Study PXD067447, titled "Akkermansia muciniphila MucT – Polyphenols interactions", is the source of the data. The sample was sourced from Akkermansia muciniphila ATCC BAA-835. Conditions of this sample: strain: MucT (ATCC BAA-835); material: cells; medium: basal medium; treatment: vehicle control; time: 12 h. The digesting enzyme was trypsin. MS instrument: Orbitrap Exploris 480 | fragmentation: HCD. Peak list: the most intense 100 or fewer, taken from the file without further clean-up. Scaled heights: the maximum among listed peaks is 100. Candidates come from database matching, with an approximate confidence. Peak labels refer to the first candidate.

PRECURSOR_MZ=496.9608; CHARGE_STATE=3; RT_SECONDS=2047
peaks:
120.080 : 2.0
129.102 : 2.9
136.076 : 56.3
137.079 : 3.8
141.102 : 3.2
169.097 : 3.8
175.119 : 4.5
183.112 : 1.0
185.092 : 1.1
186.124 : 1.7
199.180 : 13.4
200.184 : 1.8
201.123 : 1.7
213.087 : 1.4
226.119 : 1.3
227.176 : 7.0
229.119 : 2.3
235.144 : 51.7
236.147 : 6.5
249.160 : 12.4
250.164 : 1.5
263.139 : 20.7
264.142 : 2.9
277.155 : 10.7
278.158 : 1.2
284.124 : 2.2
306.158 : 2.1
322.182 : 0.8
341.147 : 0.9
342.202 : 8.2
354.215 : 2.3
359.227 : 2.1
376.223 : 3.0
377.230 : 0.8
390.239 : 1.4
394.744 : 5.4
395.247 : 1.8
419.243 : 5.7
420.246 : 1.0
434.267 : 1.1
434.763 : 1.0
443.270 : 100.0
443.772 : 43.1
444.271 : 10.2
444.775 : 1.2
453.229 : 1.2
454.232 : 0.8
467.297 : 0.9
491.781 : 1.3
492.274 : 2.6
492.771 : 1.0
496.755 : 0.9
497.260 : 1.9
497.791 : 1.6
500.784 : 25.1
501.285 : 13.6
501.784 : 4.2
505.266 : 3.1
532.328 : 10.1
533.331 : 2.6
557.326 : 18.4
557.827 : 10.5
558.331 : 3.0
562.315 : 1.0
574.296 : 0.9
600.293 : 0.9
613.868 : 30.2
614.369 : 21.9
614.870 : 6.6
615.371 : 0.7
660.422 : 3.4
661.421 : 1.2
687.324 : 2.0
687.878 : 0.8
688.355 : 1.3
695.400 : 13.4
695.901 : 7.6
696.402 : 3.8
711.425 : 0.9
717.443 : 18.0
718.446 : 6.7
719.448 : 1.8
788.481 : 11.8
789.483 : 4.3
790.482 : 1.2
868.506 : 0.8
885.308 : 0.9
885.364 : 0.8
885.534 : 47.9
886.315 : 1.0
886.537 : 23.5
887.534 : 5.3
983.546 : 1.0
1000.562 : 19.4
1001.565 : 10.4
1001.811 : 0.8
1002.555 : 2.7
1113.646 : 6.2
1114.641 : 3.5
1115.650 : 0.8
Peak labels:
175.119	y(1)+ +R
306.158	y(2)+ +M
419.243	y(3)+ +L
532.328	y(4)+ +I
660.422	y(5)+ +K
717.443	y(6)+ +G
359.227	y(6)++
788.481	y(7)+ +A
394.744	y(7)++
885.534	y(8)+ +P
443.270	y(8)++
1000.562	y(9)+ +D
500.784	y(9)++
1113.646	y(10)+ +L
557.326	y(10)++
613.868	y(11)++ +L
695.400	y(12)++ +Y
263.139	b(2)+ +VY
376.223	b(3)+ +L
868.506	y(8)-NH3+
491.781	y(9)-H2O++
492.274	y(9)-NH3++
235.144	a(2)+
141.102	internal PA-CO
169.097	internal PA
185.092	internal DP-CO
186.124	internal GK
199.180	internal LL-CO
201.123	internal LD-CO
213.087	internal DP
226.119	internal PAG
227.176	internal LL
229.119	internal LD
249.160	internal YL-CO
277.155	internal YL
284.124	internal DPA
341.147	internal DPAG
342.202	internal LLD
354.215	internal PAGK
390.239	internal YLL
467.297	internal PAGKI
505.266	internal YLLD
136.076	Imm-Y
137.079	Imm-Y 13C
200.184	internal LL-CO 13C
236.147	a(2)+ 13C
250.164	internal YL-CO 13C
264.142	b(2)+ 13C
278.158	internal YL 13C
377.230	b(3)+ 13C
395.247	y(7)++ 13C
420.246	y(3)+ 13C
443.772	y(8)++ 13C
444.271	y(8)++ 13C2
444.775	y(8)++ 13C3
492.771	y(9)-NH3++ 13C
501.285	y(9)++ 13C
501.784	y(9)++ 13C2
533.331	y(4)+ 13C
557.827	y(10)++ 13C
558.331	y(10)++ 13C2
614.369	y(11)++ 13C
614.870	y(11)++ 13C2
615.371	y(11)++ 13C3
661.421	y(5)+ 13C
695.901	y(12)++ 13C
696.402	y(12)++ 13C2
718.446	y(6)+ 13C
719.448	y(6)+ 13C2
789.483	y(7)+ 13C
790.482	y(7)+ 13C2
886.537	y(8)+ 13C
887.534	y(8)+ 13C2
1001.565	y(9)+ 13C
1114.641	y(10)+ 13C
1115.650	y(10)+ 13C2
Putative peptide: VYLLDPAGKILMR, 0.99
PTMs: none
Elemental formula: C69H117N17O17S
Precursor error: +4.8 ppm
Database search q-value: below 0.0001
Protein match: Thioredoxin domain-containing protein (Amuc_1635, B2UM11)
Location: 331-343
Organism: Akkermansia muciniphila